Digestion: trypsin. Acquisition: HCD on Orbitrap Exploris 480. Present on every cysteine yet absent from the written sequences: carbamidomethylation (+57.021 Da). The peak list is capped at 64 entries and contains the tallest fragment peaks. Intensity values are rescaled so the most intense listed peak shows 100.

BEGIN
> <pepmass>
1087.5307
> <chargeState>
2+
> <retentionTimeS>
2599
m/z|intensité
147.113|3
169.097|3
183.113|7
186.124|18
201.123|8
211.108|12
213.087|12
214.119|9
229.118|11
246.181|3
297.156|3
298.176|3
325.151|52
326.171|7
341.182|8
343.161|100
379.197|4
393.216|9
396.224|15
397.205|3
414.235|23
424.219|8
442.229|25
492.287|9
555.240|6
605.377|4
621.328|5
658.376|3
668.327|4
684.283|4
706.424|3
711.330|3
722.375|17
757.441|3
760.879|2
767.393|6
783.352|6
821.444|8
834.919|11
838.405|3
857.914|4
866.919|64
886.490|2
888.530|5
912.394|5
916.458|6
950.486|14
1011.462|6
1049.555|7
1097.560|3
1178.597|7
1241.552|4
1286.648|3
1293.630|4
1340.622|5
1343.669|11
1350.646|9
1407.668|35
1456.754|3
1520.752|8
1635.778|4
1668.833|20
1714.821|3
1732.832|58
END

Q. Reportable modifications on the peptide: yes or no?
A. Yes. Modification(s): oxidation on M18.

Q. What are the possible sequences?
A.
  EVNVPDIGGDEVEVTEVM[Oxidation]VK [0.99]

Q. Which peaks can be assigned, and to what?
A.
m/z 147.113: y1
m/z 246.181: y2
m/z 393.216: y3
m/z 492.287: y4
m/z 621.328: y5
m/z 722.375: y6
m/z 821.444: y7
m/z 950.486: y8
m/z 1049.555: y9
m/z 1178.597: y10
m/z 1293.630: y11
m/z 1350.646: y12
m/z 1407.668: y13
m/z 1520.752: y14
m/z 760.879: y14 2+
m/z 1635.778: y15
m/z 1732.832: y16
m/z 866.919: y16 2+
m/z 916.458: y17 2+
m/z 229.118: b2
m/z 343.161: b3
m/z 442.229: b4
m/z 767.393: b7
m/z 658.376: y6-CH4SO
m/z 757.441: y7-CH4SO
m/z 886.490: y8-CH4SO
m/z 1286.648: y12-CH4SO
m/z 1343.669: y13-CH4SO
m/z 1456.754: y14-CH4SO
m/z 1668.833: y16-CH4SO
m/z 1714.821: y16-H2O
m/z 834.919: y16-CH4SO 2+
m/z 857.914: y16-H2O 2+
m/z 211.108: b2-H2O
m/z 325.151: b3-H2O
m/z 424.219: b4-H2O
m/z 201.123: a2
m/z 414.235: a4
m/z 186.124: int(VN-CO)
m/z 213.087: int(PD)
m/z 214.119: int(VN)
m/z 326.171: int(PDI)
m/z 555.240: int(PDIGGD)

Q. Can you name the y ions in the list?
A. y1, y2, y3, y4, y5, y6, y7, y8, y9, y10, y11, y12, y13, y14, y15, y16 and y17.

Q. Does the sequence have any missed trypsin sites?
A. There are none.

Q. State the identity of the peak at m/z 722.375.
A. The peak at m/z 722.375 comes from y6, that is, the last 6 residues (TEVMVK), charge 1+.

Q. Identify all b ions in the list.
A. b2, b3, b4 and b7.